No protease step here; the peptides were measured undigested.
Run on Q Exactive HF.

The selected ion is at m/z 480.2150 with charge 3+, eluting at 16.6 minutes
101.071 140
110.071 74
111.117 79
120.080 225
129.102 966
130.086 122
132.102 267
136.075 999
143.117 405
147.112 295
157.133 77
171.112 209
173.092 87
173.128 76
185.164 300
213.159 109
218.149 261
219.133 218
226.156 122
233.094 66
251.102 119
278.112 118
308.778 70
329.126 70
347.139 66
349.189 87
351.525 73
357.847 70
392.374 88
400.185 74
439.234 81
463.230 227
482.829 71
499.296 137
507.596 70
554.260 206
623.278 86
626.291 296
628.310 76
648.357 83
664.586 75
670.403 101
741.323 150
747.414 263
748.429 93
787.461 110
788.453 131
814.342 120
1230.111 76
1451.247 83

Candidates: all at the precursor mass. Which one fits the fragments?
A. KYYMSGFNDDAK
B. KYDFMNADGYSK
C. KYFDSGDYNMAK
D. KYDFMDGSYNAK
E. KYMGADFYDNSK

C, that is, KYFDSGDYNMAK. How many b and y ions does each candidate match? 2 for A, 2 for B, 8 for C, 3 for D and 1 for E.

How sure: high, 99%
Peaks accounted for:
m/z 147.112: y1 +K
m/z 218.149: y2 +A
m/z 349.189: y3 +M
m/z 463.230: y4 +N
m/z 626.291: y5 +Y
m/z 741.323: y6 +D
m/z 439.234: b3 +KYF
m/z 554.260: b4 +D
m/z 129.102: y1-H2O
m/z 130.086: y1-NH3
m/z 623.278: b5-H2O
m/z 120.080: immonium F
m/z 136.075: immonium Y